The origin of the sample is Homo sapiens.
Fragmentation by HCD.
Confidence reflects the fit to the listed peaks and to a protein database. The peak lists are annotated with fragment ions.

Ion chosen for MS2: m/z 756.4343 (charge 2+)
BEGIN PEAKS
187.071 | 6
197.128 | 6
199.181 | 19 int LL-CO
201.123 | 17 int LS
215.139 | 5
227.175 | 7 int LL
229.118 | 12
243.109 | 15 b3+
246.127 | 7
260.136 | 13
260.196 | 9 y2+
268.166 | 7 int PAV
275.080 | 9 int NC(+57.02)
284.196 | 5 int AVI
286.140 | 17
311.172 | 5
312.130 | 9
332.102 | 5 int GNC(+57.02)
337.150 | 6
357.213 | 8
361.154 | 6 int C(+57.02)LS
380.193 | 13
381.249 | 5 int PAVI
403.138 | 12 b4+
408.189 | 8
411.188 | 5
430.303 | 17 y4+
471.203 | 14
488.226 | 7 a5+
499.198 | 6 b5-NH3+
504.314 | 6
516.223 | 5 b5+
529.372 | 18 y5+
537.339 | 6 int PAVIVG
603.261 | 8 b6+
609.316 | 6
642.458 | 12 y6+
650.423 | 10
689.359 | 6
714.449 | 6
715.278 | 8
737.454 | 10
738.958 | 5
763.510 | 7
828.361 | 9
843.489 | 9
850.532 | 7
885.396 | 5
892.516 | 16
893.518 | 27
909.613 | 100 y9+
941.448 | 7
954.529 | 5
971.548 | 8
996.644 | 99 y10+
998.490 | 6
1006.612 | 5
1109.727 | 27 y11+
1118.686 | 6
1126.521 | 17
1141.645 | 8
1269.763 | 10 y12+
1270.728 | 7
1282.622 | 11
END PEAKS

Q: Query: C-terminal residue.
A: Lysine (K)

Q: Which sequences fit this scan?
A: {"AGNC(+57.02)LSPAVIVGLLK": "confident"}